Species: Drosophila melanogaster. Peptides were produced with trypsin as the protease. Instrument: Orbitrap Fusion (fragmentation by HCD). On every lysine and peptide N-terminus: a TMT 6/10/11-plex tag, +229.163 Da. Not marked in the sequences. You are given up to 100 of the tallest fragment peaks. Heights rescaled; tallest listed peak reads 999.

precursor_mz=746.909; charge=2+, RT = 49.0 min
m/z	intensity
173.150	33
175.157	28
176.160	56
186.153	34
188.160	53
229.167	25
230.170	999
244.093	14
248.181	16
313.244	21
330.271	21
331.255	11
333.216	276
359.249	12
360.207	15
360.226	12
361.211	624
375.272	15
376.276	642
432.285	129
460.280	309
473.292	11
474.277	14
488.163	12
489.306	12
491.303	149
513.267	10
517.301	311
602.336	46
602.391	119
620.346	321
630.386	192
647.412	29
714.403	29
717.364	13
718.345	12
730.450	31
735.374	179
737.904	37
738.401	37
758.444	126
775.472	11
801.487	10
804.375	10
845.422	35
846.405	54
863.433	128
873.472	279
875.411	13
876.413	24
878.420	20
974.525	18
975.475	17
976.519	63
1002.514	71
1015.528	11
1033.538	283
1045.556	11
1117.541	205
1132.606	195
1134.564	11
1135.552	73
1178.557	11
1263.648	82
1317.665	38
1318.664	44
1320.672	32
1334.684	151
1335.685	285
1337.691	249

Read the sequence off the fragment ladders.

From precursor m/z 746.909 and charge 2+, the neutral mass comes to 1491.803 Da.

The y ions, taken from the C-terminus, build up from water plus a proton (19.018):
y1 376.276: +357.258 = K(+229.16)
y2 491.303: +115.027 = D
y3 620.346: +129.043 = E
y4 735.374: +115.028 = D
y5 863.433: +128.059 = Q
y6 976.519: +113.086 = L/I
y7 1033.538: +57.019 = G
y8 1132.606: +99.068 = V
From the end of the y ladder to the whole peptide (MH+): 360.20 = M with the terminal +229.16

From a start of one proton (1.007), the b ions read from the N-terminal end:
b1 361.211: +360.204 = M with the terminal +229.16
b2 460.280: +99.069 = V
b3 517.301: +57.021 = G
b4 630.386: +113.085 = L/I
b5 758.444: +128.058 = Q
b6 873.472: +115.028 = D
b7 1002.514: +129.042 = E
b8 1117.541: +115.027 = D
MH+ less water exceeds the last b ion by 357.26, corresponding to K(+229.16)

The matching peptide is MVGLQDEDK; 1491.801 Da is its calculated mass. Telling L from I takes more than these masses.

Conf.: confident, 99%
Ion assignments: 376.276 y1, 491.303 y2, 620.346 y3, 735.374 y4, 863.433 y5, 976.519 y6, 1033.538 y7, 1132.606 y8, 361.211 b1, 460.280 b2, 517.301 b3, 630.386 b4, 758.444 b5, 873.472 b6, 1002.514 b7, 1117.541 b8, 359.249 y1-NH3, 473.292 y2-H2O, 474.277 y2-NH3, 602.336 y3-H2O, 717.364 y4-H2O, 718.345 y4-NH3, 845.422 y5-H2O, 846.405 y5-NH3, 1015.528 y7-H2O, 333.216 a1, 432.285 a2, 489.306 a3, 602.391 a4, 730.450 a5, 974.525 a7, 737.904 prec-H2O++, 738.401 prec-NH3++, 244.093 QD internal, 488.163 QDED internal, 230.170 whole tag